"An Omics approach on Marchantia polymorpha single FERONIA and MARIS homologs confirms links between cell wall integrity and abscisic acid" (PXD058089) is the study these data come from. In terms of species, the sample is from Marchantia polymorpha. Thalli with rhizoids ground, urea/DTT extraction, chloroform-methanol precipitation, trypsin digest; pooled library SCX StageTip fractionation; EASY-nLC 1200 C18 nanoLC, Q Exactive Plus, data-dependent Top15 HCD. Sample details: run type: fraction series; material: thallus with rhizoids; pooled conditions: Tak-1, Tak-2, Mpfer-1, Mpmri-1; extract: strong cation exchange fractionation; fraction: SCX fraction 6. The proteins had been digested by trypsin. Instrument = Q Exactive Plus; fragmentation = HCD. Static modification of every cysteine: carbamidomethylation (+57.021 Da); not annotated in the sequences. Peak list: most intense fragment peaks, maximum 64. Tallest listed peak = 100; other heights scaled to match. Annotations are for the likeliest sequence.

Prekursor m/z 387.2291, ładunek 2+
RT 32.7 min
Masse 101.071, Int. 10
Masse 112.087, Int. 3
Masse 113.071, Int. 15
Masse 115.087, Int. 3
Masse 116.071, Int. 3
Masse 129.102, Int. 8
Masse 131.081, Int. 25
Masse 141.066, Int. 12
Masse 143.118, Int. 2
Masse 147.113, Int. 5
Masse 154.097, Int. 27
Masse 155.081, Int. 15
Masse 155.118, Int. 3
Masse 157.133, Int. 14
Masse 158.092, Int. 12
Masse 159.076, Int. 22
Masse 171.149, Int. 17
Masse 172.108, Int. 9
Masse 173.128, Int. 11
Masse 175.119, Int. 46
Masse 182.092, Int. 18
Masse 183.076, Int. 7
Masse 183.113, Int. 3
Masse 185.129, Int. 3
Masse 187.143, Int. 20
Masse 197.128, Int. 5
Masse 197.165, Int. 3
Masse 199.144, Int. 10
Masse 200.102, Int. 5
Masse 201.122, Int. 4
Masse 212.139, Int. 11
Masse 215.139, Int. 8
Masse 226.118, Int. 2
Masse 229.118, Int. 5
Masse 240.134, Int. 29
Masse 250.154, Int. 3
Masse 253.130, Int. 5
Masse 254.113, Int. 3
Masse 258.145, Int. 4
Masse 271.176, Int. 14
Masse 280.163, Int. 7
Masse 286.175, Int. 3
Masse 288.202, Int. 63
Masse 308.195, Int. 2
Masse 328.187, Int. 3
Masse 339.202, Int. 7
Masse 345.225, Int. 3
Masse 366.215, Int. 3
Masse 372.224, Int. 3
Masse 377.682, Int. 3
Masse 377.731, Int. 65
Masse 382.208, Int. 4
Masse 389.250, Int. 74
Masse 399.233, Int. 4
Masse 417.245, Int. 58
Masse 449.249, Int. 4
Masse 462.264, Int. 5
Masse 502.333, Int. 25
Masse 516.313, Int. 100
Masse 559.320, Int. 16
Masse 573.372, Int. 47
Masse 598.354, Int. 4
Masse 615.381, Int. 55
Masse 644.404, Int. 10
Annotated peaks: R-NH3 immonium (112.087) | a2 (131.081) | b2-H2O (141.066) | y1-NH3 (158.092) | b2 (159.076) | internal VV-CO (171.149) | internal TV-CO (173.128) | y1 (175.119) | internal TV-H2O (183.113) | internal VV (199.144) | internal TV (201.122) | internal VE (229.118) | b3-H2O (240.134) | b3 (258.145) | y2-NH3 (271.176) | y2 (288.202) | y5(2+) (308.195) | internal VVE (328.187) | b4-H2O (339.202) | y3-H2O (399.233) | y3 (417.245) | y4 (516.313) | y5-NH3 (598.354) | y5 (615.381)
Suggested sequence: GTVVEIR - 95%
Mods: none; Chemical formula: C33H60N10O11; Share of listed intensity explained: 52%; Stretches of unproven order: G1-T2